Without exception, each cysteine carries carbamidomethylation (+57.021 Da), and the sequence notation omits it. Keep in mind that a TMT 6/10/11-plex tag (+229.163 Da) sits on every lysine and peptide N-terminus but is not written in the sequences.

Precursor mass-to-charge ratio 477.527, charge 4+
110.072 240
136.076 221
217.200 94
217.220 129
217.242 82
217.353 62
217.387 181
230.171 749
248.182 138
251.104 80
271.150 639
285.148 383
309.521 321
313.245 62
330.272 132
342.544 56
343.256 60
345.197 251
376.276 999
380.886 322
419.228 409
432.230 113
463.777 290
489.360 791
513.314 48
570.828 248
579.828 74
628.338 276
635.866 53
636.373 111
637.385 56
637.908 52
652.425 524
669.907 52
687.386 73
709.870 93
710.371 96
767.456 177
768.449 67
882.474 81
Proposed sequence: DSHKVDN(deam)YLK
How sure: 99%
Also possible: none close
Modifications: deamidation on N7
Source protein: Prolactin (Prl, P01237)
Taxon: Rattus norvegicus
Matched peaks:
110.072 240 imm H
136.076 221 imm Y
217.200 94 n/a
217.220 129 n/a
217.242 82 n/a
217.353 62 n/a
217.387 181 n/a
230.171 749 whole tag
248.182 138 n/a
251.104 80 n/a
271.150 639 n/a
285.148 383 b3^2+
309.521 321 b4^3+
313.245 62 n/a
330.272 132 n/a
342.544 56 b5^3+
343.256 60 n/a
345.197 251 b1
376.276 999 y1
380.886 322 b6^3+
419.228 409 b7^3+
432.230 113 b2
463.777 290 b4^2+
489.360 791 y2
513.314 48 b5^2+
570.828 248 b6^2+
579.828 74 n/a
628.338 276 b7^2+
635.866 53 n/a
636.373 111 n/a
637.385 56 n/a
637.908 52 n/a
652.425 524 y3
669.907 52 y7^2+
687.386 73 int KVDN(deam)
709.870 93 b8^2+
710.371 96 b8^2+ isotope
767.456 177 y4
768.449 67 n/a
882.474 81 y5

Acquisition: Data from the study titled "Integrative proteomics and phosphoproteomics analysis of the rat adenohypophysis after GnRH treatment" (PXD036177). Sample organism: Rattus norvegicus. Recorded for this sample: material: adenohypophysis; multiplexed conditions: negative control and GnRH (gonadorelin) treated. The sample was digested using trypsin. MS instrument: Q Exactive HF | fragmentation: HCD.